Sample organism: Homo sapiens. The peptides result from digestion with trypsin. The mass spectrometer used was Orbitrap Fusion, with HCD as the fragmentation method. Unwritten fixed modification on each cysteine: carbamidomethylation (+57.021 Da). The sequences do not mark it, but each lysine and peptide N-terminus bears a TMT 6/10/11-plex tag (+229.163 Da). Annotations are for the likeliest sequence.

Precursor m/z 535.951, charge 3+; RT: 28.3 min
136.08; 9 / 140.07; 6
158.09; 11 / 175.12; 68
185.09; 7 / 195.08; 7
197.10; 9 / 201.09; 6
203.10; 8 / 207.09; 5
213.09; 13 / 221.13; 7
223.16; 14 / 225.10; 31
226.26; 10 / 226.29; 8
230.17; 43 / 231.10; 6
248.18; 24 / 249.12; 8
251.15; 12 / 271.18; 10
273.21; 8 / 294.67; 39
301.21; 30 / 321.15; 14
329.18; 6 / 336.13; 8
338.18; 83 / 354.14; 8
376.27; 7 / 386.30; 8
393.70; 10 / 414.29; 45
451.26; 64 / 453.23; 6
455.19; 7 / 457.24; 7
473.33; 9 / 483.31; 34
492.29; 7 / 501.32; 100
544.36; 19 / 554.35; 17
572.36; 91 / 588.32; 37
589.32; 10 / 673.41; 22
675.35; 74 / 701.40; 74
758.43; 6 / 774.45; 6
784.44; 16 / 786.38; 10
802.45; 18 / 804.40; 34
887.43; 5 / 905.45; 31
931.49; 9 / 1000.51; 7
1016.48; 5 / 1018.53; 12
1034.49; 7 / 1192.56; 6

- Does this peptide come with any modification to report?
  None.

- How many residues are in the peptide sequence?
  12 residues in total.

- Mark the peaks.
  175.12: y1; 338.18: y2; 451.26: y3; 588.32: y4; 294.67: y4 2+; 675.35: y5; 804.40: y6; 905.45: y7; 453.23: y7 2+; 1034.49: y8; 1192.56: y10; 301.21: b1; 414.29: b2; 501.32: b3; 572.36: b4; 701.40: b5; 802.45: b6; 931.49: b7; 1018.53: b8; 158.09: y1-NH3; 321.15: y2-NH3; 329.18: y5-H2O 2+; 786.38: y6-H2O; 393.70: y6-H2O 2+; 887.43: y7-H2O; 1016.48: y8-H2O; 483.31: b3-H2O; 554.35: b4-H2O; 784.44: b6-H2O; 1000.51: b8-H2O; 273.21: a1; 386.30: a2; 473.33: a3; 544.36: a4; 673.41: a5; 774.45: a6; 197.10: SH-CO internal; 201.09: AE internal; 203.10: ET-CO internal; 207.09: SH-H2O internal; 213.09: ET-H2O internal; 223.16: HI-CO internal; 225.10: SH internal; 231.10: ET internal; 251.15: HI internal; 336.13: ESH-H2O internal; 354.14: ESH internal; 455.19: TESH internal; 136.08: Y immonium; 230.17: cleaved tag

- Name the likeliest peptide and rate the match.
  - ALSAETESHIYR - 99%

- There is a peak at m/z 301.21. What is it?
  The annotation at m/z 301.21 is b1, which stands for the first residue (A), charge 1+.

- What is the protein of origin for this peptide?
  Transmembrane reductase CYB561D2 (CYB561D2, O14569), residues 2 to 13.